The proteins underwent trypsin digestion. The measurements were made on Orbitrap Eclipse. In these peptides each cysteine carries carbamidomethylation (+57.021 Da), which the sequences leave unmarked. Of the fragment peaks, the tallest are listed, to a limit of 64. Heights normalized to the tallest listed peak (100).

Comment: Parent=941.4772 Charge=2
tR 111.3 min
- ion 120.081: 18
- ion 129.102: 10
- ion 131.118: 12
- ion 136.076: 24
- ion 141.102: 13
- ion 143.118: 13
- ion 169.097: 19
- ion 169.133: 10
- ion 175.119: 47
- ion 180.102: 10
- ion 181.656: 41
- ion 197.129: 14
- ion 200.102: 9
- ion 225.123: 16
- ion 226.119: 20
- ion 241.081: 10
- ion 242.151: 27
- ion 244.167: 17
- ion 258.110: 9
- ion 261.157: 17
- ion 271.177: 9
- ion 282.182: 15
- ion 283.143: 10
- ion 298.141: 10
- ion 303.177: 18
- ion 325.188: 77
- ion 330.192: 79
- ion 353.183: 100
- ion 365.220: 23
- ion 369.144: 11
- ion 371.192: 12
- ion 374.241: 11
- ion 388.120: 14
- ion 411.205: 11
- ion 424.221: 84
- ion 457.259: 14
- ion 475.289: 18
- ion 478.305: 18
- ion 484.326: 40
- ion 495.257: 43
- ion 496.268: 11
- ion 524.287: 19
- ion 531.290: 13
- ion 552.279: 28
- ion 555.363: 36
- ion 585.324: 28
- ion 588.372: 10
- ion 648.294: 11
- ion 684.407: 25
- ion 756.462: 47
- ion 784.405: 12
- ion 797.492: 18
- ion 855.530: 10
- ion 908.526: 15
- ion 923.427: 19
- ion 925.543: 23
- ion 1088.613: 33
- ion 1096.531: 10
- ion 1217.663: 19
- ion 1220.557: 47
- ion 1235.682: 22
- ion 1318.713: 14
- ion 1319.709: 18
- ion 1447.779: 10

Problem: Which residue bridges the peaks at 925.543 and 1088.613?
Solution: Observed 163.070, residue mass 163.063, matched to tyrosine (Y).

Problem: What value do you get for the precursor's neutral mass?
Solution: 1880.940 Da, from (m/z − 1.00728) × 2.

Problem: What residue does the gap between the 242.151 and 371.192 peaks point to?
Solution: The separation is 129.041, consistent with glutamate (E) at residue mass 129.043.

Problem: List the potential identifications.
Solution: IQEEM[Oxidation]FYQLEAPVLR - 99%

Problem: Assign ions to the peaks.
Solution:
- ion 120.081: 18 imm F
- ion 129.102: 10 ?
- ion 131.118: 12 ?
- ion 136.076: 24 imm Y
- ion 141.102: 13 ?
- ion 143.118: 13 ?
- ion 169.097: 19 ?
- ion 169.133: 10 ?
- ion 175.119: 47 y1
- ion 180.102: 10 ?
- ion 181.656: 41 ?
- ion 197.129: 14 ?
- ion 200.102: 9 ?
- ion 225.123: 16 b2-17
- ion 226.119: 20 ?
- ion 241.081: 10 ?
- ion 242.151: 27 b2
- ion 244.167: 17 ?
- ion 258.110: 9 ?
- ion 261.157: 17 ?
- ion 271.177: 9 y2-17
- ion 282.182: 15 ?
- ion 283.143: 10 ?
- ion 298.141: 10 int(EAP)
- ion 303.177: 18 ?
- ion 325.188: 77 ?
- ion 330.192: 79 ?
- ion 353.183: 100 b3-18
- ion 365.220: 23 ?
- ion 369.144: 11 ?
- ion 371.192: 12 b3
- ion 374.241: 11 ?
- ion 388.120: 14 ?
- ion 411.205: 11 ?
- ion 424.221: 84 ?
- ion 457.259: 14 ?
- ion 475.289: 18 ?
- ion 478.305: 18 ?
- ion 484.326: 40 y4
- ion 495.257: 43 ?
- ion 496.268: 11 ?
- ion 524.287: 19 ?
- ion 531.290: 13 ?
- ion 552.279: 28 int(FYQL)
- ion 555.363: 36 y5
- ion 585.324: 28 ?
- ion 588.372: 10 ?
- ion 648.294: 11 ?
- ion 684.407: 25 y6
- ion 756.462: 47 ?
- ion 784.405: 12 ?
- ion 797.492: 18 y7
- ion 855.530: 10 ?
- ion 908.526: 15 y8-17
- ion 923.427: 19 ?
- ion 925.543: 23 y8
- ion 1088.613: 33 y9
- ion 1096.531: 10 ?
- ion 1217.663: 19 y10-18
- ion 1220.557: 47 ?
- ion 1235.682: 22 y10
- ion 1318.713: 14 y11-64
- ion 1319.709: 18 y11-64 M+1
- ion 1447.779: 10 ?

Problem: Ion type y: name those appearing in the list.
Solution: y1, y4, y5, y6, y7, y8, y9 and y10.

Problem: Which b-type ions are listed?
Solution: b2 and b3.

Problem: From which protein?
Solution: 3-methyl-2-oxobutanoate dehydrogenase subunit beta (bkdB, P9WIS1), residues 299 to 313.